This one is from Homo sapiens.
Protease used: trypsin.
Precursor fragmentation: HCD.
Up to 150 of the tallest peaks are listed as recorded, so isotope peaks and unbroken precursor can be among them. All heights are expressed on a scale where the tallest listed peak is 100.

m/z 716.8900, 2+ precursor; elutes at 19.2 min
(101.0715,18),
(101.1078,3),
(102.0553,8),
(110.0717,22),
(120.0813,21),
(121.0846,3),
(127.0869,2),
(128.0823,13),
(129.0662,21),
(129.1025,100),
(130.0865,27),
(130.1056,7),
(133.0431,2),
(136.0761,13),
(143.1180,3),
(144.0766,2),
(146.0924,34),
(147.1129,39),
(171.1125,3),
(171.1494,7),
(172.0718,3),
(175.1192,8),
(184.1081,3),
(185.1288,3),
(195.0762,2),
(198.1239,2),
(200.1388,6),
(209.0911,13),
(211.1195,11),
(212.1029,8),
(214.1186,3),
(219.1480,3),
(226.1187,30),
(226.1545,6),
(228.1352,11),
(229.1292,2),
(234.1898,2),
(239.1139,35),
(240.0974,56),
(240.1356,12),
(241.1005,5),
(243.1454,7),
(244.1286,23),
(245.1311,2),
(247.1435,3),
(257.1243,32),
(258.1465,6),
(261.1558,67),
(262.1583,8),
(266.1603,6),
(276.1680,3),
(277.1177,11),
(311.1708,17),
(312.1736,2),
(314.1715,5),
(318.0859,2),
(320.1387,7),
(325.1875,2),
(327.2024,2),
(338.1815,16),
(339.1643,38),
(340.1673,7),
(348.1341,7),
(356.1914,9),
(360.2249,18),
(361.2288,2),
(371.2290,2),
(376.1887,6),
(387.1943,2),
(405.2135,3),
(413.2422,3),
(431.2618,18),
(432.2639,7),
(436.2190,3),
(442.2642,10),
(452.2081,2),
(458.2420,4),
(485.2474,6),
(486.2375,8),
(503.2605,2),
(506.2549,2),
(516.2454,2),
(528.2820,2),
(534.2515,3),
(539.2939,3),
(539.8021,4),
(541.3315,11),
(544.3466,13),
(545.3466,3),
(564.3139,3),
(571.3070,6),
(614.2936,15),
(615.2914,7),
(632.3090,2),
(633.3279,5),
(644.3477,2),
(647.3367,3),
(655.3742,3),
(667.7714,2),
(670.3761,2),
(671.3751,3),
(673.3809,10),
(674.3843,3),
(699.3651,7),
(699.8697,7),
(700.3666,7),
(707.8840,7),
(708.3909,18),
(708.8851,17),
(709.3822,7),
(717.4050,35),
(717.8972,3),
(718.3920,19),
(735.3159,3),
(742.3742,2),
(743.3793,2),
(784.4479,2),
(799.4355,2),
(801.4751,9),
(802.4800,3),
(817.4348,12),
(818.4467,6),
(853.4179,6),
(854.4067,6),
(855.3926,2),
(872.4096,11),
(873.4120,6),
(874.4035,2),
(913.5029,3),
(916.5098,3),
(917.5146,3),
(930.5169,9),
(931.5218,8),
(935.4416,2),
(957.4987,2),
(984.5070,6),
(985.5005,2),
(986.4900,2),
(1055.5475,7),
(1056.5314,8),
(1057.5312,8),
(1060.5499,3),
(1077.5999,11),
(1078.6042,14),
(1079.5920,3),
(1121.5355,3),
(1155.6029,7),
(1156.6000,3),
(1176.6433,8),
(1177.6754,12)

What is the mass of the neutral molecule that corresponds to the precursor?
1431.765 Da, from (m/z − 1.00728) × 2.

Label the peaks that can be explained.
147.1129 = y(1), 261.1558 = y(2), 360.2249 = y(3), 431.2618 = y(4), 544.3466 = y(5), 673.3809 = y(6), 801.4751 = y(7), 930.5169 = y(8), 1077.5999 = y(9), 539.2939 = y(9)++, 1176.6433 = y(10), 257.1243 = b(2), 356.1914 = b(3), 503.2605 = b(4), 632.3090 = b(5), 129.1025 = y(1)-H2O, 130.0865 = y(1)-NH3, 243.1454 = y(2)-H2O, 244.1286 = y(2)-NH3, 655.3742 = y(6)-H2O, 784.4479 = y(7)-NH3, 913.5029 = y(8)-NH3, 1060.5499 = y(9)-NH3, 644.3477 = y(11)-NH3++, 239.1139 = b(2)-H2O, 240.0974 = b(2)-NH3, 338.1815 = b(3)-H2O, 339.1643 = b(3)-NH3, 485.2474 = b(4)-H2O, 486.2375 = b(4)-NH3, 614.2936 = b(5)-H2O, 742.3742 = b(6)-H2O, 743.3793 = b(6)-NH3, 872.4096 = b(7)-NH3, 436.2190 = b(7)-H2O++, 984.5070 = b(8)-H2O, 1055.5475 = b(9)-H2O, 1056.5314 = b(9)-NH3, 528.2820 = b(9)-H2O++, 1155.6029 = b(10)-NH3, 101.0715 = a(1), 229.1292 = a(2), 707.8840 = parent-H2O++, 708.3909 = parent-NH3++, 143.1180 = int AV-CO, 171.1125 = int AV, 185.1288 = int LA, 200.1388 = int QV-CO, 214.1186 = int VN, 219.1480 = int VF-CO, 228.1352 = int QV, 240.1356 = int EK-H2O, 247.1435 = int VF, 258.1465 = int EK, 277.1177 = int FE, 314.1715 = int ELA, 371.2290 = int KEL, 376.1887 = int VFE, 405.2135 = int FEK, 413.2422 = int ELAV, 442.2642 = int KELA, 534.2515 = int FEKE, 101.1078 = Imm-K, 102.0553 = Imm-E, 120.0813 = Imm-F, 121.0846 = Imm-F isotope, 130.1056 = y(1)-H2O isotope, 241.1005 = b(2)-NH3 isotope, 245.1311 = y(2)-NH3 isotope, 262.1583 = y(2) isotope, 340.1673 = b(3)-NH3 isotope, 361.2288 = y(3) isotope, 432.2639 = y(4) isotope, 545.3466 = y(5) isotope, 615.2914 = b(5)-H2O isotope, 674.3843 = y(6) isotope, 802.4800 = y(7) isotope, 873.4120 = b(7)-NH3 isotope, 931.5218 = y(8) isotope, 1057.5312 = b(9)-NH3 isotope, 1078.6042 = y(9) isotope, 1156.6000 = b(10)-NH3 isotope

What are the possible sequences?
* QQVFEKELAVNK (90%)

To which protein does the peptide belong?
Spectrin alpha chain, erythrocytic 1 (SPTA1, P02549), residues 623 to 634.